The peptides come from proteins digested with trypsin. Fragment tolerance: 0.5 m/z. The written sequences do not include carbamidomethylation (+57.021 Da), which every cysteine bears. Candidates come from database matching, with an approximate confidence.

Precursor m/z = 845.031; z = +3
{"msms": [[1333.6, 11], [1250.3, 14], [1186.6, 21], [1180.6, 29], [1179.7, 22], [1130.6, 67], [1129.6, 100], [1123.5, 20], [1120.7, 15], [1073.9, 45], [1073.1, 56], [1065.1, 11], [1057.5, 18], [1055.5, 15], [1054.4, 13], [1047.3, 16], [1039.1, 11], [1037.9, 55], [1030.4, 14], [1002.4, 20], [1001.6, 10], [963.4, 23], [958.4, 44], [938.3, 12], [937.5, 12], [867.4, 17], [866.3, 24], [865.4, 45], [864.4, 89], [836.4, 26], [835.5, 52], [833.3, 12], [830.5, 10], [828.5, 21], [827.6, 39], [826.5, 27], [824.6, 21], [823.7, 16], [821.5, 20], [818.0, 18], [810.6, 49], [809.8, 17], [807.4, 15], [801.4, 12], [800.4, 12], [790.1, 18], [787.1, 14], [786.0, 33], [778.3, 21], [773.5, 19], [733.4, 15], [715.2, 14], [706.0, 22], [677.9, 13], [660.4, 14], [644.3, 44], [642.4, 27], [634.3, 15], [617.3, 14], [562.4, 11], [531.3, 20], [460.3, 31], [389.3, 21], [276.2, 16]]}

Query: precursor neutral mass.
In daltons, 2532.071, from (m/z − 1.00728) × 3.

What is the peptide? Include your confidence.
{"GFCHLYSGQEACCVGM[Oxidation]EAAITR": "very high, 99%"}

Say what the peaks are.
276.2 [y2], 389.3 [y3], 460.3 [y4], 531.3 [y5], 562.4 [y10^2], 642.4 [y11^2], 660.4 [y6], 677.9 [y12^2], 706.0 [b12^2], 733.4 [y13-18^2], 778.3 [b6], 786.0 [b13^2], 807.4 [y7], 835.5 [b14^2], 864.4 [y8], 937.5 [b16^2], 963.4 [y9], 1037.9 [b18^2], 1073.1 [b19^2], 1123.5 [y10], 1129.6 [b20^2]